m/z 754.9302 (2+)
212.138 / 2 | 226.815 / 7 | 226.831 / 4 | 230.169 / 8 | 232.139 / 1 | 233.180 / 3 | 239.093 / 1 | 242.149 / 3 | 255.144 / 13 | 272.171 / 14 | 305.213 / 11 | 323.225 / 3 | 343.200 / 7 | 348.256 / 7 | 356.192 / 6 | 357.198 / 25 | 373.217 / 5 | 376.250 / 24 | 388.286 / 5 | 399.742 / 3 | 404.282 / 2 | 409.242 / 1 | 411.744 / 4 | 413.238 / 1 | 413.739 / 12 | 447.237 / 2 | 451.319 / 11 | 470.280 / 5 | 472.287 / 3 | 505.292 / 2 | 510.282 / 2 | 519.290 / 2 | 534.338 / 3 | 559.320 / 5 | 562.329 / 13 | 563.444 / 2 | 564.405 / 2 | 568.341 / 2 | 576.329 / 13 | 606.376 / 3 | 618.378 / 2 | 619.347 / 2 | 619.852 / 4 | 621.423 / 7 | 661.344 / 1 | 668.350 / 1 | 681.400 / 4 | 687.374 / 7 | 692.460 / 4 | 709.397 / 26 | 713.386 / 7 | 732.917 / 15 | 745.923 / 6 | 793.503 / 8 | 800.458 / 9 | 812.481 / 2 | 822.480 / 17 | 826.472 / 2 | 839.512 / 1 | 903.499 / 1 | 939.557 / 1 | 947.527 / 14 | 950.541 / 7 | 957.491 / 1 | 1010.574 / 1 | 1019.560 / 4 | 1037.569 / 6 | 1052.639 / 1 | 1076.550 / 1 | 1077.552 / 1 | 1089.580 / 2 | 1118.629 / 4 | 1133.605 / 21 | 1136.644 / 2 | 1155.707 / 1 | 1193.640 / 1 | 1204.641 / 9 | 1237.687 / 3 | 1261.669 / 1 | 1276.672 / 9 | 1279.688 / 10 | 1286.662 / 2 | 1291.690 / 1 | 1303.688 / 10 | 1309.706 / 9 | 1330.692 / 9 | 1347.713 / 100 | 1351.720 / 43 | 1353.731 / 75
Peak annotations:
272.171  y2
373.217  y3
472.287  y4
559.320  y5
687.374  y6
800.458  y7
947.527  y8
1133.605  y9
376.250  b1
562.329  b2
709.397  b3
822.480  b4
950.541  b5
1037.569  b6
1136.644  b7
1237.687  b8
255.144  y2-NH3
356.192  y3-NH3
1019.560  b6-H2O
1118.629  b7-H2O
348.256  a1
534.338  a2
681.400  a3
745.923  prec-H2O^2
447.237  int. WFI
305.213  tag ion
Peptide call: (+304.21)-AWFIQSVTPR
Confidence in the match: 0.99
Other candidates: -
Mods: a TMTpro tag on the N-terminus; Chemical formula: C65[13C]7H110N16[15N]2O17; Precursor error: -0.9 ppm; Share of listed intensity explained: 33%; Order not shown by the fragments: P9-R10
Probable second peptide in the scan: (+304.21)-VGDHLILTK(+304.21)PLGTGTLTAGLK(+304.21) [z=4] - y1 451.319, y2 564.405, b3 576.329, y3 621.423, y4 692.460, b4 713.386, y5 793.503, b5 826.472, b6 939.557, b7 1052.639

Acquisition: The proteins were cleaved with trypsin. Mass spectrometer used: Orbitrap Fusion Lumos.